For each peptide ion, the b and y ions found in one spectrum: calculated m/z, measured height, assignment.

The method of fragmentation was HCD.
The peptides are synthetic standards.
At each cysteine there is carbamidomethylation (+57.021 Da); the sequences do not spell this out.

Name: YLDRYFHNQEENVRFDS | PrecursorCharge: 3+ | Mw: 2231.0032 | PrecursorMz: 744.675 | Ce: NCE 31
n  Peak m/z  rel_int  ion
1  106.050  2  y1
2  221.077  2  y2
3  368.145  1  y3
4  498.240  46  b7^2
5  524.246  13  y4
6  548.283  58  b4
7  555.262  57  b8^2
8  619.291  35  b9^2
9  623.315  6  y5
10  683.812  19  b10^2
11  687.805  29  y11^2
12  711.346  37  b5
13  737.358  18  y6
14  748.334  12  b11^2
15  761.339  8  y12^2
16  805.355  8  b12^2
17  842.871  11  y13^2
18  854.889  3  b13^2
19  858.414  100  b6
20  866.400  29  y7
21  932.940  1  b14^2
22  978.435  2  y15^2
23  995.443  47  y8
24  1109.516  3  b8
25  1123.501  24  y9
26  1237.544  38  y10
27  1374.603  3  y11

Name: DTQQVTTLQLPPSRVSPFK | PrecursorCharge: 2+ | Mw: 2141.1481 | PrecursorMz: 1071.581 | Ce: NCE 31
n  Peak m/z  rel_int  ion
1  147.113  8  y1
2  345.140  3  b3
3  391.234  10  y3
4  473.199  18  b4
5  478.266  4  y4
6  572.267  19  b5
7  673.315  4  b6
8  774.363  3  b7
9  785.951  3  y14^2
10  887.447  4  b8
11  917.520  4  y8
12  1014.573  100  y9
13  1127.657  21  y10
14  1255.716  21  y11
15  1368.800  8  y12
16  1469.848  4  y13
17  1570.895  9  y14

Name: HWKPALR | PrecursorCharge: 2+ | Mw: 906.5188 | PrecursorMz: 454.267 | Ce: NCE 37
n  Peak m/z  rel_int  ion
1  175.119  61  y1
2  288.203  6  y2
3  324.146  43  b2
4  359.240  4  y3
5  456.293  98  y4
6  584.388  100  y5
7  770.467  90  y6

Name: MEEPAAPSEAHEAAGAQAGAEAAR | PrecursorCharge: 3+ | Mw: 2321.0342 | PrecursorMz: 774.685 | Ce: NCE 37
n  Peak m/z  rel_int  ion
1  175.119  17  y1
2  246.156  4  y2
3  261.090  100  b2
4  317.193  21  y3
5  323.169  10  y7^2
6  390.133  22  b3
7  446.236  8  y4
8  487.186  2  b4
9  517.273  5  y5
10  574.294  33  y6
11  629.260  3  b6
12  645.331  40  y7
13  655.316  21  y14^2
14  690.834  9  y15^2
15  755.356  6  y16^2
16  773.390  21  y8
17  798.872  4  y17^2
18  844.427  14  y9
19  847.398  58  y18^2
20  882.917  20  y19^2
21  901.449  58  y10
22  918.435  9  y20^2
23  966.962  21  y21^2
24  972.486  48  y11
25  1043.523  76  y12
26  1172.565  49  y13
27  1309.624  30  y14
28  1380.661  13  y15
29  1509.704  3  y16
30  1596.736  5  y17
31  1693.789  7  y18
32  1764.826  2  y19

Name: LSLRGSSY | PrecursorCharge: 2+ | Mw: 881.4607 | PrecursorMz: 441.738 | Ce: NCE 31
n  Peak m/z  rel_int  ion
1  182.081  26  y1
2  201.123  7  b2
3  269.113  7  y2
4  470.309  4  b4
5  527.330  3  b5
6  569.268  7  y5
7  614.362  11  b6
8  682.352  41  y6
9  701.394  20  b7
10  769.384  100  y7

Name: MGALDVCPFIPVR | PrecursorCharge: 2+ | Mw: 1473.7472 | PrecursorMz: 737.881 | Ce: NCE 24
n  Peak m/z  rel_int  ion
1  175.119  6  y1
2  189.069  10  b2
3  260.106  51  b3
4  371.240  98  y3
5  373.190  12  b4
6  444.742  4  y7^2
7  484.324  8  y4
8  488.217  30  b5
9  587.286  20  b6
10  608.331  6  y10^2
11  631.393  3  y5
12  643.850  2  y11^2
13  672.361  2  y12^2
14  728.445  95  y6
15  747.316  20  b7
16  888.476  100  y7
17  987.544  37  y8
18  991.438  6  b9
19  1102.571  60  y9
20  1104.522  18  b10
21  1215.655  11  y10
22  1286.693  2  y11
23  1300.643  1  b12
24  1343.714  3  y12